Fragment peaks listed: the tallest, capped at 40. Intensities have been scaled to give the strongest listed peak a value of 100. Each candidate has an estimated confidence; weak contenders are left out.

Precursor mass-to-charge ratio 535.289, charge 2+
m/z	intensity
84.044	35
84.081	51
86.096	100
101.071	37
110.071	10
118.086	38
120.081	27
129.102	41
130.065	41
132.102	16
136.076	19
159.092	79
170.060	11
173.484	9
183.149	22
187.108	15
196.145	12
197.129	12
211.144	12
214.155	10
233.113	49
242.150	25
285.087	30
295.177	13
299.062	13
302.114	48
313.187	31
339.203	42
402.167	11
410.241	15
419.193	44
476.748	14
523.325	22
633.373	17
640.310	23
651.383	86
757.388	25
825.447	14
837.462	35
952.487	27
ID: QLAPLQWDV [confident]
Chemical formula: C50H76N12O14
Theoretical neutral mass: 1068.5604 Da
Share of listed intensity explained: 71%
Bond coverage: 7 of 8
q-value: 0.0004
Source protein: Trafficking protein particle complex subunit 9 (TRAPPC9, Q96Q05)
Species: Homo sapiens
Precursor neutral mass: 1068.563 Da
Peak identities: Imm-Q-17 = 84.044, Imm-L/I = 86.096, a1 = 101.071, y1 = 118.086, Imm-W = 159.092, int. PL-28 = 183.149, int. PL = 211.144, a2 = 214.155, y2 = 233.113, b2 = 242.150, b3-18 = 295.177, int. WD = 302.114, b3 = 313.187, int. PLQ = 339.203, b4 = 410.241, y3 = 419.193, b5 = 523.325, b6-18 = 633.373, int. PLQWD = 640.310, b6 = 651.383, y6 = 757.388, b7 = 837.462, b8 = 952.487

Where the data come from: The specimen is from Homo sapiens. Sample details: run type: fraction series; strain: SK-N-MC expressing HLA-A*02:01; material: cells; health: Ewing sarcoma; treatment: interferon gamma; dose: 100 IU/mL; time: 24 h; extract: HLA class I peptides (bb7.2 immunoprecipitation); fraction: 8. The peptides were not produced by a protease digestion step. The measurements used Orbitrap Fusion as the mass spectrometer and HCD for fragmentation.